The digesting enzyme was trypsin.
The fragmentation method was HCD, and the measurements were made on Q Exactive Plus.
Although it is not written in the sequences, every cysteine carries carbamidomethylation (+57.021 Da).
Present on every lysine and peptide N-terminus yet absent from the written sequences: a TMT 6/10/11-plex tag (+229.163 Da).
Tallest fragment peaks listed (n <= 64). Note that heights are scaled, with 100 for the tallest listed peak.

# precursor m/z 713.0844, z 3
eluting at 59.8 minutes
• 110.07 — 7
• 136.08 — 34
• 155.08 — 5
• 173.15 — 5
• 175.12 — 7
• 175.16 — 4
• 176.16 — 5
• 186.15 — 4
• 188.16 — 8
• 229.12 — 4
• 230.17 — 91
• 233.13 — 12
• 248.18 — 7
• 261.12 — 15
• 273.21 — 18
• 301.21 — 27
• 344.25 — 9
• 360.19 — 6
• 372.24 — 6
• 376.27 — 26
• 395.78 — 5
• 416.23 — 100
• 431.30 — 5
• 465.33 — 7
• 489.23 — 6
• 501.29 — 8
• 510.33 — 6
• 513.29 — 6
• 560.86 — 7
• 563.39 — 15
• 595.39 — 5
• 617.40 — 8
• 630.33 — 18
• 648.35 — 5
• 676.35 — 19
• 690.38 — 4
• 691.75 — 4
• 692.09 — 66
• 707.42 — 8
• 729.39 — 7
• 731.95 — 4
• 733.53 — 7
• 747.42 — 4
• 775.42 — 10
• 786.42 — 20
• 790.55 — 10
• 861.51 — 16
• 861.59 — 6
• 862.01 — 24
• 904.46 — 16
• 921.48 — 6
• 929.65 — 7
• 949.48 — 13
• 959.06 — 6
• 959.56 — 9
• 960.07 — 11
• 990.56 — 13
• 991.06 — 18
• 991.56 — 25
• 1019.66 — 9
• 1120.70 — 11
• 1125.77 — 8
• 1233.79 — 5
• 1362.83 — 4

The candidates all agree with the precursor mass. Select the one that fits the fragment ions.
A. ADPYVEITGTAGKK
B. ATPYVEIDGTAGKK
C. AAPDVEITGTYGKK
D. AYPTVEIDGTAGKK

A, namely ADPYVEITGTAGKK.

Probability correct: 99%
Peak labels: 136.08 (imm. Y); 229.12 (VE internal); 230.17 (intact tag); 233.13 (PY-CO internal); 261.12 (PY internal); 273.21 (a_1); 301.21 (b_1); 360.19 (PYV internal); 376.27 (y_1); 395.78 (y_3++); 416.23 (b_2); 431.30 (y_4++); 489.23 (PYVE internal); 510.33 (y_6++); 513.29 (b_3); 560.86 (y_7++); 617.40 (y_8++); 648.35 (a_4); 676.35 (b_4); 733.53 (y_2); 747.42 (a_5); 775.42 (b_5); 790.55 (y_3); 861.51 (y_12++); 861.59 (y_4); 862.01 (y_12++ iso1); 904.46 (b_6); 1019.66 (y_6); 1120.70 (y_7); 1233.79 (y_8); 1362.83 (y_9)